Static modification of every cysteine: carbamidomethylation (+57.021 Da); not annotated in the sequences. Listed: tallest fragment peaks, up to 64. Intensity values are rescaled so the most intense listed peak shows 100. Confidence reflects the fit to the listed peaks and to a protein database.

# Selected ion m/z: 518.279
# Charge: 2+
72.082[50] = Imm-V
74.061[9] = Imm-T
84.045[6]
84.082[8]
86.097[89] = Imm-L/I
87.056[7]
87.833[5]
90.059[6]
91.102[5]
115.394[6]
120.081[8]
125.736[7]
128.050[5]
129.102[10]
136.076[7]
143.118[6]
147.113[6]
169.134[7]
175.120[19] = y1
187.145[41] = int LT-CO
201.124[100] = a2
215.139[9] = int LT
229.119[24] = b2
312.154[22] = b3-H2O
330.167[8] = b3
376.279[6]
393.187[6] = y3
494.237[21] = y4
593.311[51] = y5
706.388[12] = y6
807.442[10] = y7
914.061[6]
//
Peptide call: DLTIVTMSR
Confidence: almost certain
Other possibilities: none close
Mods: none
Molecular formula: C43H78N12O15S
Monoisotopic mass: 1034.5430 Da
Matched intensity: 81%
Observed mass: 1034.543 Da
Stretches of unproven order: D1-L2, M7-S8

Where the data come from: Sample from Sordaria macrospora. Conditions of this sample: material: mycelium, biotin affinity-enriched proteins; medium: Biomalt maize medium. Digestion: trypsin. Recorded on Q Exactive HF. The software merged each recognised isotope cluster into one peak at charge 1.